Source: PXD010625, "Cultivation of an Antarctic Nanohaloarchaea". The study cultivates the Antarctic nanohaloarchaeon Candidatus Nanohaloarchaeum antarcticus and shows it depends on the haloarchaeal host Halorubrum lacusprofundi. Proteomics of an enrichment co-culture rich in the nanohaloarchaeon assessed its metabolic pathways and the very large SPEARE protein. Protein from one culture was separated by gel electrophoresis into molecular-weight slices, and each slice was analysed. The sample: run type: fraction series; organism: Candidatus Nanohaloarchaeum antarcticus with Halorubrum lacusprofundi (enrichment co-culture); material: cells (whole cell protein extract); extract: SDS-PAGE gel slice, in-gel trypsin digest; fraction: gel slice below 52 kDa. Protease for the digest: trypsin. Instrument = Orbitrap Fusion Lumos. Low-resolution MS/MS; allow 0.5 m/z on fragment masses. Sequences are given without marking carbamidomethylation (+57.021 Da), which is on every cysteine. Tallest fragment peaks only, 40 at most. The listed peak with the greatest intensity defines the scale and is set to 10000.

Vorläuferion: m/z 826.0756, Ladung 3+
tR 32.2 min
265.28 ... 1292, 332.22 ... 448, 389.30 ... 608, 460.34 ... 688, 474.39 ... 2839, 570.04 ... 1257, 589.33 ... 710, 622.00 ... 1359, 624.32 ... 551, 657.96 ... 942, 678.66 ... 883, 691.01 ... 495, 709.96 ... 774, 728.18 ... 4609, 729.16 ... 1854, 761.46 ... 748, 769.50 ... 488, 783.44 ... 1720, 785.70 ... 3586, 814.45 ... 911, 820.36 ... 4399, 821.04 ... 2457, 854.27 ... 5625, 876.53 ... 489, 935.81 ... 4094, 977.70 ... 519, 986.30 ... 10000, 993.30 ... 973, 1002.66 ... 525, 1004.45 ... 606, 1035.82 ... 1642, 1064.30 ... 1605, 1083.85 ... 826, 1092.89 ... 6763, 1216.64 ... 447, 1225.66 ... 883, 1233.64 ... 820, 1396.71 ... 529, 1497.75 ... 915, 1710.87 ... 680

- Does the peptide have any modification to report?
  No, nothing to report.

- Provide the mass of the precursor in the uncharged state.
  2475.205 Da. Working: subtract the proton mass 1.00728 from the m/z, then multiply by 3.

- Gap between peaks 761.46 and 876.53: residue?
  Gap 115.07: aspartate (D), residue mass 115.03.

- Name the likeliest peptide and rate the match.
  EYGGVTYHDVLPLRDTADLGER
ID confidence: 99%

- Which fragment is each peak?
  a2+ = 265.28 | b3-H2O+ = 332.22 | b4-H2O+ = 389.30 | y4+ = 474.39 | y15+++ = 570.04 | y11++ = 622.00 | y12++ = 678.66 | y18+++ = 691.01 | y19+++ = 709.96 | y13++ = 728.18 | y7+ = 761.46 | y21+++ = 783.44 | y14++ = 785.70 | p-H2O+++ = 820.36 | y15++ = 854.27 | y8+ = 876.53 | y16++ = 935.81 | y17++ = 986.30 | b9-H2O+ = 1004.45 | y18++ = 1035.82 | y19++ = 1064.30 | y20-H2O++ = 1083.85 | y20++ = 1092.89 | b11-H2O+ = 1216.64 | y11-NH3+ = 1225.66

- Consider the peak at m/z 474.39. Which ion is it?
  The m/z 474.39 peak is y4+, meaning the last 4 residues (LGER), charge 1+.

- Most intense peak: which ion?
  m/z 986.30 = y17++; the last 17 residues (TYHDVLPLRDTADLGER), charge 2+.